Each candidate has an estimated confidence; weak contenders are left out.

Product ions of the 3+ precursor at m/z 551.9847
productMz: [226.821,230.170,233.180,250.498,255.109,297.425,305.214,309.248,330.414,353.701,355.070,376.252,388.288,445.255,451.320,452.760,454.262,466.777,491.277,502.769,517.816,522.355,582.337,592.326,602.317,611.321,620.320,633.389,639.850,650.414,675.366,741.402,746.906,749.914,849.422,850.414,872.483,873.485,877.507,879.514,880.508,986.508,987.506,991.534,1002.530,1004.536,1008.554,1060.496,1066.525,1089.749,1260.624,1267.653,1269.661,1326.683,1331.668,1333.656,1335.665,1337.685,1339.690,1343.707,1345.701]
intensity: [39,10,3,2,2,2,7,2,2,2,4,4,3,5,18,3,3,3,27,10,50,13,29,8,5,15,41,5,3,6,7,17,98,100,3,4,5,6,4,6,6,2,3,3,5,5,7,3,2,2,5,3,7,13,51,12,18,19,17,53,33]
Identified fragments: 451.320 = y1, 522.355 = y2, 650.414 = y3, 517.816 = y6++, 582.337 = y7++, 639.850 = y8++, 376.252 = b1, 491.277 = b2, 620.320 = b3, 445.255 = b5++, 1004.536 = b6, 502.769 = b6++, 602.317 = b8++, 633.389 = y3-NH3, 452.760 = y5-NH3++, 872.483 = b5-NH3, 987.506 = b6-NH3, 592.326 = a3, 305.214 = whole tag
Peptide candidates:
1) [TMTpro]-ADELRDQAK[TMTpro] | 99%
Modifications: a TMTpro tag on the N-terminus and a TMTpro tag on K9
Mass error: -1.2 ppm
Share of listed intensity explained: 29%
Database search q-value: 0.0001
Organism: Bdellovibrio bacteriovorus
Observed mass: 1652.932 Da

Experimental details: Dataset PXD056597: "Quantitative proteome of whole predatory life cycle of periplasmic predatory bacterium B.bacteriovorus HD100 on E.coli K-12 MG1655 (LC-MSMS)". Sample species: Bdellovibrio bacteriovorus HD100. Sample conditions: strain: HD100 and K-12 MG1655; material: cell pellet; genotype: wild type; medium: Ca/HEPES buffer. Proteins were proteolysed with trypsin. The data come from Orbitrap Fusion Lumos.